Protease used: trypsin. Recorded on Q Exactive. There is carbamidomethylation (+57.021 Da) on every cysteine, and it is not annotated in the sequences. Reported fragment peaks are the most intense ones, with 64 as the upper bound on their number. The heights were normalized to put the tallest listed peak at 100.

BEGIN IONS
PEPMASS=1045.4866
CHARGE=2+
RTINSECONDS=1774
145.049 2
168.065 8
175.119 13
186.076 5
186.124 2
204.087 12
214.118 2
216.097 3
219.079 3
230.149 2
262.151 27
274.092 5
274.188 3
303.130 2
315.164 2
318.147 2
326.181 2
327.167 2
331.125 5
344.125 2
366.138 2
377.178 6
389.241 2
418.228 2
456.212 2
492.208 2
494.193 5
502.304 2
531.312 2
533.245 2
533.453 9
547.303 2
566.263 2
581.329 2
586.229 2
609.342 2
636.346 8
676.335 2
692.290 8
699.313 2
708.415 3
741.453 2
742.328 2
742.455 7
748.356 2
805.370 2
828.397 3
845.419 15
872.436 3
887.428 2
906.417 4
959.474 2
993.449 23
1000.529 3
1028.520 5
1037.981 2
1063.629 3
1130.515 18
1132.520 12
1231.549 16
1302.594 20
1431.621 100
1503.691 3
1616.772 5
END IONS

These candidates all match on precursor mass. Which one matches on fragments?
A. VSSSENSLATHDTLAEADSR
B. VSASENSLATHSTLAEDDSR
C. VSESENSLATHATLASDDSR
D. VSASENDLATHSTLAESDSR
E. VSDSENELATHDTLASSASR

Result: B, VSASENSLATHSTLAEDDSR.

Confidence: secure, 99%
Peak assignments: y2 = 262.151, y9 = 993.449, y12 = 1302.594, y10 = 1130.515, y11 = 1231.549, y1 = 175.119, y6 = 692.290, y3 = 377.178, int(SEN) = 331.125, y15 = 1616.772, y8 = 906.417, y7 = 805.370, y4 = 492.208, b4-H2O = 327.167, b5-H2O = 456.212, int(NSL) = 315.164, a3 = 230.149